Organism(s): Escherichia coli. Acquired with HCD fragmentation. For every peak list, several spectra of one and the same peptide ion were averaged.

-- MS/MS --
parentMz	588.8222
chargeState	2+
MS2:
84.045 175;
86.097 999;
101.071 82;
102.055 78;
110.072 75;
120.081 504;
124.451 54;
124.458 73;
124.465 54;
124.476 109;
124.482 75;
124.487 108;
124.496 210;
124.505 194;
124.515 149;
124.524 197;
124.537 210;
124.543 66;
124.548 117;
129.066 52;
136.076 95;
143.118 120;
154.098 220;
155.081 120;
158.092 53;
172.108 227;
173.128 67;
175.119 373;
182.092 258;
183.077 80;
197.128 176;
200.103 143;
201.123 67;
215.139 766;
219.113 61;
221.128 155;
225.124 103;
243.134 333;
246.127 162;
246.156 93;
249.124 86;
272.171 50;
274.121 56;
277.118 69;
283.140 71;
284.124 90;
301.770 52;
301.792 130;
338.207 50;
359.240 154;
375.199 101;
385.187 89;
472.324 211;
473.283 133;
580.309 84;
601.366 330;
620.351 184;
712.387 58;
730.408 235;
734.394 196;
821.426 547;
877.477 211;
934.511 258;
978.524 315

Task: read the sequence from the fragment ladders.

Precursor m/z 588.8222 at 2+ works out to 1175.630 Da neutral mass.

The y-ion series, read from the C-terminus, with a start of 19.018 (water plus a proton):
y1 175.119: +156.101 = R
y3 359.240: +184.121 = a gap, perhaps A + L/I
y4 473.283: +114.043 = N
y5 620.351: +147.068 = F
y6 734.394: +114.043 = N
y7 821.426: +87.032 = S
y8 934.511: +113.085 = L/I
MH+ minus the last y ion: 242.13 = a gap, perhaps E + L/I, or K + N

Result: [242.13]LSNFN[184.121]R, incomplete where a mass is shown. Mass does not tell L from I, so L stands for either.

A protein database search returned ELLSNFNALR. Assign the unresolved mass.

Gap 242.13 -> EL (242.127)
Gap 184.121 -> AL (184.121)
Whole peptide: calculated 1175.630 Da, measured 1175.630.

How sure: high
Matched peaks:
- 84.05: Imm-E-H2O
- 86.10: Imm-L/I
- 102.06: a1
- 120.08: Imm-F
- 158.09: y1-NH3
- 173.13: internal LS-CO
- 175.12: y1
- 201.12: internal LS
- 215.14: a2
- 225.12: b2-H2O
- 243.13: b2
- 338.21: b3-H2O
- 359.24: y3
- 473.28: y4
- 580.31: parent-NH3^2
- 620.35: y5
- 734.39: y6
- 821.43: y7
- 934.51: y8